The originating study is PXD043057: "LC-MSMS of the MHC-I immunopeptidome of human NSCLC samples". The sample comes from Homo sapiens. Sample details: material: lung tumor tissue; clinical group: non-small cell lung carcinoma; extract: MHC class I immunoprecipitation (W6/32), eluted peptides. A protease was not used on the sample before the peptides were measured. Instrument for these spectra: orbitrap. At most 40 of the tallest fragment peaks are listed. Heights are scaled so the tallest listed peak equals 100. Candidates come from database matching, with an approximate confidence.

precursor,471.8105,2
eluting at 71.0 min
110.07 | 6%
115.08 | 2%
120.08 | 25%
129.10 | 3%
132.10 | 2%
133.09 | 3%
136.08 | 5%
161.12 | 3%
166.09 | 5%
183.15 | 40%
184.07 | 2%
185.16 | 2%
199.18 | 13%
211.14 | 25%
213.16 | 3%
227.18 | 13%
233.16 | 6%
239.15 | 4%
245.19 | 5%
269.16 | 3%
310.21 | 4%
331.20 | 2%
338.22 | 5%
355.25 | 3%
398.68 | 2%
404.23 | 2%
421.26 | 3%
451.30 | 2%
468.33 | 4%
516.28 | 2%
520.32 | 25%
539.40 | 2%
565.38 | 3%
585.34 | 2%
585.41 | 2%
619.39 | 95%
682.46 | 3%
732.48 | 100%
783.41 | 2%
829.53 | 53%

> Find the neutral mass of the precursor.
With 1.00728 as the proton mass, (m/z − 1.00728) × 2 = 941.606 Da.

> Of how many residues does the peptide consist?
8 residues long.

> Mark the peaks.
166.09 (y1) | 421.26 (y3) | 520.32 (y4) | 619.39 (y5) | 732.48 (y6) | 829.53 (y7) | 211.14 (b2) | 404.23 (y3-NH3) | 183.15 (a2) | 185.16 (int LV-CO) | 213.16 (int LV) | 310.21 (int PLV) | 355.25 (int VVR) | 468.33 (int LVVR) | 565.38 (int PLVVR) | 120.08 (F immonium)

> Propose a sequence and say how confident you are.
#1 IPLVVRVF: very likely

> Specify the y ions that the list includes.
y1, y3, y4, y5, y6 and y7.

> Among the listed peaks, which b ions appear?
b2.

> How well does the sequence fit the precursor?
A theoretical m/z of 471.8104 puts the error at +0.2 ppm.